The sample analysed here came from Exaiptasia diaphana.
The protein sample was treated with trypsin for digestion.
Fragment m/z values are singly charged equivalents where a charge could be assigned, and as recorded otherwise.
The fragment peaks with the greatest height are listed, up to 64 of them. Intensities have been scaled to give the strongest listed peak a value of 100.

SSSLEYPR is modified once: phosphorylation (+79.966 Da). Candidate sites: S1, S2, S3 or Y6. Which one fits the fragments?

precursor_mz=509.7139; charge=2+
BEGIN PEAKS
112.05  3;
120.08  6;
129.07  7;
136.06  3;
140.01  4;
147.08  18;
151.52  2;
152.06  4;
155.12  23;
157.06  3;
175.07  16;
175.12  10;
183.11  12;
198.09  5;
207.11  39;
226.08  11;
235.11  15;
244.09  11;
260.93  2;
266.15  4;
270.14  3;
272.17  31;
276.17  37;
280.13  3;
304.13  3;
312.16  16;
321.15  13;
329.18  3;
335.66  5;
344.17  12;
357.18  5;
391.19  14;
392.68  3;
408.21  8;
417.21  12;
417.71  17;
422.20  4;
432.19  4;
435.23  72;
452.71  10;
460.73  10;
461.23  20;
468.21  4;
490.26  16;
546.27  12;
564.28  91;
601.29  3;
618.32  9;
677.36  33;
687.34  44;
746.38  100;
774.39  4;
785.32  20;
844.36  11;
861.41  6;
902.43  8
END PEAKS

The site is S3: SSS(ph)LEYPR. ion(s): b_2+ at 175.07 and y_6+ at 844.36 | fits: S3 | does not fit: S2. S3 fits b_2+ at 175.07 and y_6+ at 844.36; the alternative, S1, fails to. A modification at S3 accounts for y_3+ at 435.23, y_4+ at 564.28 and y_5+ at 677.36, whereas one at Y6 does not.

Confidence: 0.99
Assignments:
m/z 147.08: a_2+
m/z 157.06: b_2-H2O+
m/z 175.07: b_2+
m/z 175.12: y_1+
m/z 244.09: b_3-H3PO4+
m/z 272.17: y_2+
m/z 357.18: b_4-H3PO4+
m/z 417.21: y_7-H3PO4++
m/z 435.23: y_3+
m/z 460.73: p-H3PO4++
m/z 546.27: y_4-H2O+
m/z 564.28: y_4+
m/z 677.36: y_5+
m/z 746.38: y_6-H3PO4+
m/z 844.36: y_6+